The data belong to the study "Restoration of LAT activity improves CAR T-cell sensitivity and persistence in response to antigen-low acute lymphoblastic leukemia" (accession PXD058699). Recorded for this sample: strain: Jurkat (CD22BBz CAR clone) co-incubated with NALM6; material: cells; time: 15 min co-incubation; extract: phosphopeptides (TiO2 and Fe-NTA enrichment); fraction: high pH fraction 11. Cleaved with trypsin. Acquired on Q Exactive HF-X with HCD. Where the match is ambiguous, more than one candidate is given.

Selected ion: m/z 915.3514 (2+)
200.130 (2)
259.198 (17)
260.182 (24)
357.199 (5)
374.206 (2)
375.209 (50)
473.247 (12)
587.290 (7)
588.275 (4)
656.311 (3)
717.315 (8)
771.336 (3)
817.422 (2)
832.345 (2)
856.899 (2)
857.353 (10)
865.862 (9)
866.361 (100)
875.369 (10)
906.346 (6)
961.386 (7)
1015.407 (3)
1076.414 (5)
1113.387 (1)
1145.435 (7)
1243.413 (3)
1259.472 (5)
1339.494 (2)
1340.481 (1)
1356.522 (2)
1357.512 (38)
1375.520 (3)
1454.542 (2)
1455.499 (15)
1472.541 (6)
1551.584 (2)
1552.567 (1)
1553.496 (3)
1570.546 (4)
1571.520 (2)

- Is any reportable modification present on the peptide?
  Yes, it bears a heavy SILAC label on R1, phosphorylation on S6 and a heavy SILAC label on R14.

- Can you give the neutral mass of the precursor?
  (m/z − 1.00728) × 2 = 1828.688 Da.

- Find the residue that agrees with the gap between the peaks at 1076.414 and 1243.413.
  The spacing comes out at 166.999. That corresponds to serine (S) with phosphorylation, residue mass 166.998.

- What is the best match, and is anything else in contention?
  R[Label:13C(6)]PDPDS[Phospho]DEDEDYER[Label:13C(6)]
Est. probability: 0.99

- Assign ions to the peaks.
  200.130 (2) unknown
259.198 (17) unknown
260.182 (24) b2
357.199 (5) b3-H2O
374.206 (2) unknown
375.209 (50) b3
473.247 (12) y3
587.290 (7) b5
588.275 (4) y4
656.311 (3) b6-H3PO4
717.315 (8) y5
771.336 (3) b7-H3PO4
817.422 (2) unknown
832.345 (2) y6
856.899 (2) unknown
857.353 (10) unknown
865.862 (9) unknown
866.361 (100) p-H3PO4++
875.369 (10) unknown
906.346 (6) p-H2O++
961.386 (7) y7
1015.407 (3) b9-H3PO4
1076.414 (5) y8
1113.387 (1) b9
1145.435 (7) y9-H3PO4
1243.413 (3) y9
1259.472 (5) b11-H3PO4
1339.494 (2) unknown
1340.481 (1) unknown
1356.522 (2) unknown
1357.512 (38) y11-H3PO4
1375.520 (3) unknown
1454.542 (2) unknown
1455.499 (15) y11
1472.541 (6) y12-H3PO4
1551.584 (2) b13-H3PO4
1552.567 (1) unknown
1553.496 (3) y12-NH3
1570.546 (4) unknown
1571.520 (2) unknown

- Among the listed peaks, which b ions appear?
  b2, b3, b5 and b9.

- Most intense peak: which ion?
  m/z 866.361 = p-H3PO4++; the whole peptide after loss of phosphoric acid.

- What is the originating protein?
  Splicing factor 45 (RBM17, Q96I25), residues 150 to 163.